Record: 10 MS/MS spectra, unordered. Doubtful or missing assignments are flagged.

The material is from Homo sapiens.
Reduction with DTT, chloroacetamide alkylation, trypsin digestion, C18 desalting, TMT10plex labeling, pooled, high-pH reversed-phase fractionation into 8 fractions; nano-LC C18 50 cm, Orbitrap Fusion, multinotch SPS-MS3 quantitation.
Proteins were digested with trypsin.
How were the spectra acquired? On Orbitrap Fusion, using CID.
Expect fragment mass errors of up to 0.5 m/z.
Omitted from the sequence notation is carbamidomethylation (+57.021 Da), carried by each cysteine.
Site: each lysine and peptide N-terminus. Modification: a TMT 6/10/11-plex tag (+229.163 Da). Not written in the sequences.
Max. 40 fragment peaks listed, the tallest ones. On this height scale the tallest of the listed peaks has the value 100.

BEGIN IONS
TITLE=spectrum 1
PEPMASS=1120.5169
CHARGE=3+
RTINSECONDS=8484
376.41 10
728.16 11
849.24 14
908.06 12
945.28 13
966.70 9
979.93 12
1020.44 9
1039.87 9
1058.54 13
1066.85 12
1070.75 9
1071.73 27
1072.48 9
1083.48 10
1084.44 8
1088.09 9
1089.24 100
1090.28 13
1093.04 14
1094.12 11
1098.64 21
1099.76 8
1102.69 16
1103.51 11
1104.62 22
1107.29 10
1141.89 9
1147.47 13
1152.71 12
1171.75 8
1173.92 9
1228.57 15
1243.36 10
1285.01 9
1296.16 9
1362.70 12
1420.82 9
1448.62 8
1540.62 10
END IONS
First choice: YDSYSSYCNAVAEAEIEAEEGGVEMK, 60%; anything else, 40%
Assigned peaks: 849.24 -> y6; 1089.24 -> y8-H2O; 1090.28 -> y8-H2O isotope; 1107.29 -> y8; 1285.01 -> b21++; 1362.70 -> b23++

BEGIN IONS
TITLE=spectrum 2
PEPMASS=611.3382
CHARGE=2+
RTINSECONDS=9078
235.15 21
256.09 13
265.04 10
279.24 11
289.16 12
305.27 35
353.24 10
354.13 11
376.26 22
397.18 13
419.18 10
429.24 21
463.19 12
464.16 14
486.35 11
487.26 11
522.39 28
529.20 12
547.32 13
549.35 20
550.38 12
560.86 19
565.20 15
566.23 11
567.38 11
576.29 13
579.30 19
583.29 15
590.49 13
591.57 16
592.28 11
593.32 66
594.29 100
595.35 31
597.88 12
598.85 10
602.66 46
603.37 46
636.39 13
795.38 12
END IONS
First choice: no reliable match

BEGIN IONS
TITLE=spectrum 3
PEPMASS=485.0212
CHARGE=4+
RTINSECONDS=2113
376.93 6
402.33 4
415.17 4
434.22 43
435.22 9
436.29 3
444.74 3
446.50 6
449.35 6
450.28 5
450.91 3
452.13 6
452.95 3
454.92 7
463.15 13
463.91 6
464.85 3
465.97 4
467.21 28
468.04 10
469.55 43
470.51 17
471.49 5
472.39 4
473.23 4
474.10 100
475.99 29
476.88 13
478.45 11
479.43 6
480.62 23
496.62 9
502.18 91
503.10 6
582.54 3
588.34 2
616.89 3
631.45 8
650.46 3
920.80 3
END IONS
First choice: not identified

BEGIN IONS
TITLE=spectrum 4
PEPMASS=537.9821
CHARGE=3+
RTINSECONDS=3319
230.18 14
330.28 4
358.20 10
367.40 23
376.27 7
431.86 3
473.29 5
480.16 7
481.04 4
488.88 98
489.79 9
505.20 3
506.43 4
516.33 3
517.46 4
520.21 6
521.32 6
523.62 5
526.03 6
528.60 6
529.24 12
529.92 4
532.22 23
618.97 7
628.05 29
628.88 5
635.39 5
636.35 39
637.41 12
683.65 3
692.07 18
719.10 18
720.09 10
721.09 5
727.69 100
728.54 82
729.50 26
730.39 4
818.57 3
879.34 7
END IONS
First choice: QYDNEKK, 95%
Molecular formula: C63[13C]12H121N14[15N]3O21
Mass error: +0.5 ppm
Assigned peaks: 330.28 -> a1; 358.20 -> b1; 376.27 -> y1; 488.88 -> y4++; 521.32 -> b2; 532.22 -> precursor-H2O+++; 628.05 -> y6++; 636.35 -> b3; 637.41 -> b3 isotope; 879.34 -> b5

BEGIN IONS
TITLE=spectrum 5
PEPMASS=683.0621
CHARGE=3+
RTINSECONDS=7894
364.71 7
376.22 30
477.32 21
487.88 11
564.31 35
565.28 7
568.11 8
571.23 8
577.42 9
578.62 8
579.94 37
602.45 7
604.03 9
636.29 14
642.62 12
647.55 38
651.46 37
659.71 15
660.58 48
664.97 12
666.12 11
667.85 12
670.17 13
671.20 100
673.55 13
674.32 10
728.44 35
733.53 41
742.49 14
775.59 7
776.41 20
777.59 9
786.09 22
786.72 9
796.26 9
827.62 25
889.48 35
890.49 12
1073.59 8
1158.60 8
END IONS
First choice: ADSSSVLPSPLSISTK, 85%; anything else, 15%
Molecular formula: C84[13C]8H157N19[15N]2O30
Mass error: +1.5 ppm
Assigned peaks: 376.22 -> y1; 477.32 -> y2; 487.88 -> y7++; 564.31 -> y3; 565.28 -> y3 isotope; 579.94 -> y9++; 636.29 -> y10++; 642.62 -> b11++; 733.53 -> b13-H2O++; 742.49 -> b13++; 776.41 -> b6; 777.59 -> b6 isotope; 786.09 -> b14++; 827.62 -> b15-H2O++; 889.48 -> b7; 890.49 -> b7 isotope; 1073.59 -> b9; 1158.60 -> y9

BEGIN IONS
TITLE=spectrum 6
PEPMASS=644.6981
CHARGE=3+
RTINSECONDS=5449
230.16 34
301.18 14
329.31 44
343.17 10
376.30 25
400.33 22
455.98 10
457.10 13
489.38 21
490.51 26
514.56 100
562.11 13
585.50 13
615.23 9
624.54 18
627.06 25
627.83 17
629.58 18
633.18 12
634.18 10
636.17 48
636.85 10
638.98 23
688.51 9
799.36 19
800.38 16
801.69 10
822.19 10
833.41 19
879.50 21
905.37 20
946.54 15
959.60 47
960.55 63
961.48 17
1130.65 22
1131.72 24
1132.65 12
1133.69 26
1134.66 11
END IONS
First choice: no peptide assigned

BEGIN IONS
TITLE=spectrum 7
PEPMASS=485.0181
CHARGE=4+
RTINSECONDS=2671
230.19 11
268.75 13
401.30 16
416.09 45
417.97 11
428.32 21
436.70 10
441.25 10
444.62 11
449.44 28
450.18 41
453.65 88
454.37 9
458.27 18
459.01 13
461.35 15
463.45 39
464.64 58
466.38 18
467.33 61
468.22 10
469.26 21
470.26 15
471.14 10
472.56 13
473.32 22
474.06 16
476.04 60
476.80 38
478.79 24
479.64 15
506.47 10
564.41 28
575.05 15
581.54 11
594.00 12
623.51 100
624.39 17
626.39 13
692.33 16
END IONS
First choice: NGYQPHRPPGGGGGK, 65%; anything else, 35%
Assigned peaks: 401.30 -> b2; 416.09 -> y11+++; 428.32 -> y8++; 464.64 -> b11+++; 473.32 -> y3-NH3; 506.47 -> y9++; 564.41 -> b3; 575.05 -> y10++; 623.51 -> y11++; 692.33 -> b4

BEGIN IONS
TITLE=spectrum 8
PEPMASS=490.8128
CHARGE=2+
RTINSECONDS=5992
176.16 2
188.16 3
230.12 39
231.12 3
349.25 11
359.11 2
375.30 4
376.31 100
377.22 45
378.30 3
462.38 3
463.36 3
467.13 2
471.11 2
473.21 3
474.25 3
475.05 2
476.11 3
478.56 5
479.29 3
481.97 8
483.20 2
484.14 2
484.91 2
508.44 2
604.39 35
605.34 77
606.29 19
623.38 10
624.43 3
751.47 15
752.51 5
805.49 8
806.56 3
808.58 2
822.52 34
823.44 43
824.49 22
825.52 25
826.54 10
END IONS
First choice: no peptide assigned

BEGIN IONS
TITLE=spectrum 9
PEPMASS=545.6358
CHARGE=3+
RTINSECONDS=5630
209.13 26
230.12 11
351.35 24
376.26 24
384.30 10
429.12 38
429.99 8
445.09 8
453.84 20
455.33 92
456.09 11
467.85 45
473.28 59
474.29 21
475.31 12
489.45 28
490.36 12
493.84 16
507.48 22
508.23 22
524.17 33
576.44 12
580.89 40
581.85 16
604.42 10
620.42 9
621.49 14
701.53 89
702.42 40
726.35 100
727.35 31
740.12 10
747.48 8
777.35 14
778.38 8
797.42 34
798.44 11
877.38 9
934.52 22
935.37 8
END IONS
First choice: no reliable match

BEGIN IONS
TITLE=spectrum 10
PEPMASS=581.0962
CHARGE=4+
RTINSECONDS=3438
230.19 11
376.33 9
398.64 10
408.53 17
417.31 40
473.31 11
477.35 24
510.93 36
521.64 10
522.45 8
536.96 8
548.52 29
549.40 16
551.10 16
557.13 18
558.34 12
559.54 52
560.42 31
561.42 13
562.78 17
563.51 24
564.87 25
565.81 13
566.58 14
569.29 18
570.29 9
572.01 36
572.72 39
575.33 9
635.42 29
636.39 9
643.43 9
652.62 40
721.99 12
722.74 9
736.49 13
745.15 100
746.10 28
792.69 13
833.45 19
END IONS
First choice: none found